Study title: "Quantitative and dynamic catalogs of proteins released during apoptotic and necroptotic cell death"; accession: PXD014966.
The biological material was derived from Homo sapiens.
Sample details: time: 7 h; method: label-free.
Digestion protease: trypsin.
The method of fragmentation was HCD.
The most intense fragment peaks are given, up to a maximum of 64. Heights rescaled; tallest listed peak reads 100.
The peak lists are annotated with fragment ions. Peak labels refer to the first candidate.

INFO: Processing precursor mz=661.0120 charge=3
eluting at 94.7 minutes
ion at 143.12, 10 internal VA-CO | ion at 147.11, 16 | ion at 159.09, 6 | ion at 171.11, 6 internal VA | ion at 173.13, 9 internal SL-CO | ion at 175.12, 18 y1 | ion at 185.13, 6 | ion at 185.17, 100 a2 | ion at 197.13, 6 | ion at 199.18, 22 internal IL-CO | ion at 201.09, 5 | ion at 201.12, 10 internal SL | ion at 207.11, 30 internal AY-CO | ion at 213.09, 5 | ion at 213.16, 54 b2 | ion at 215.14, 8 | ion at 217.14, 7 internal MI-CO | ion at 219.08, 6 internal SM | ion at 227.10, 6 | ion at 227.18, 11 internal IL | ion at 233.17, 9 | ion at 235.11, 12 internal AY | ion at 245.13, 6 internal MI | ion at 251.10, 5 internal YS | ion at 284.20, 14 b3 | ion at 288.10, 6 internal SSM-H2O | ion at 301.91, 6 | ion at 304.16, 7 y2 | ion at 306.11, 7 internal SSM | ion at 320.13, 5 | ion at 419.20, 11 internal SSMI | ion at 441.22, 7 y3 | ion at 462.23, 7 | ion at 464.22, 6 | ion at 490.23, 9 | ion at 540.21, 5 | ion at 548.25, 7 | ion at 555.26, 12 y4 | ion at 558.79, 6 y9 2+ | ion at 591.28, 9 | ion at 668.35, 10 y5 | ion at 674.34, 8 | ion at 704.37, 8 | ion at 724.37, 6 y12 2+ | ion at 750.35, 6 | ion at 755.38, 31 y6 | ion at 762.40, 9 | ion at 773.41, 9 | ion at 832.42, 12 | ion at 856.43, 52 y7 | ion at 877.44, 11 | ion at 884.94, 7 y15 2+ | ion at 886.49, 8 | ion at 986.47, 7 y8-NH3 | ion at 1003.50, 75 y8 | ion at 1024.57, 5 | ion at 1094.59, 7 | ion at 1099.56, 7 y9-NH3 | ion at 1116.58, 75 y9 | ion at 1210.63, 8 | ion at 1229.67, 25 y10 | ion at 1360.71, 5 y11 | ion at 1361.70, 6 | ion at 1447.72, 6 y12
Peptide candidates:
- IVAYSSMILFTSLNHER, 0.99
Monoisotopic mass: 1980.0139 Da
Error: +0.1 ppm
Matched intensity: 76%
Bond coverage: 14 of 16
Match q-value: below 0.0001
Neutral mass: 1980.014 Da